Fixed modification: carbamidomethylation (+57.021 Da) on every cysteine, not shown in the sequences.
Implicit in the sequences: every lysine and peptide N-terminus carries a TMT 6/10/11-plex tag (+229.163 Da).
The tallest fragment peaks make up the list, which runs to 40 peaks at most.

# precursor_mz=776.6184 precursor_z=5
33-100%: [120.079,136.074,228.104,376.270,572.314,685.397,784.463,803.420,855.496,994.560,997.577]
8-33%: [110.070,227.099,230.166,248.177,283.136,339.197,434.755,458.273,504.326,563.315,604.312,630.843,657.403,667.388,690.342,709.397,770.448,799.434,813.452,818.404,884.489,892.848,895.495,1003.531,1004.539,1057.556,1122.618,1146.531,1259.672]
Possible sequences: {"LDNLVAIFDINRLGQSDPAPLQHQVDIYQK": "90%"}
PTMs: only the fixed ones
Molecular formula: C169[13C]8H282N44[15N]2O51
Mass error: -13.9 ppm
Matched intensity: 63%
Bond coverage: 14 of 29
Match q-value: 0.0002
Observed mass: 3878.056 Da
Stretches of unproven order: L1-D2, I7-D17, P18-A19, P20-Q22, D26-I27
Peak labels: 685.40 = b4, 855.50 = b6, 572.31 = b3, 120.08 = imm F, 376.27 = y1, 784.46 = b5, 136.07 = imm Y, 994.56 = y6, 657.40 = a4, 230.17 = tag ion, 1122.62 = y7, 667.39 = y3, 895.50 = y5, 458.27 = b2, 799.43 = y11++, 1259.67 = y8, 1057.56 = b17++, 504.33 = y2, 110.07 = imm H, 339.20 = int. PLQ, 604.31 = int. PLQHQ

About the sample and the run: Species sampled: Mus musculus. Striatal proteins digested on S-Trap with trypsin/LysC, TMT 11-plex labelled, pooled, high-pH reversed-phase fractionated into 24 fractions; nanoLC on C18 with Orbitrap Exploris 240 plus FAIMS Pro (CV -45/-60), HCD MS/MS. Sample details: run type: fraction series; material: striatum; mixed conditions: vehicle + L-dopa and sitagliptin + L-dopa; fraction: fraction 03. Proteolytic enzyme: trypsin. Mass spectrometer Orbitrap Exploris 240, fragmentation HCD.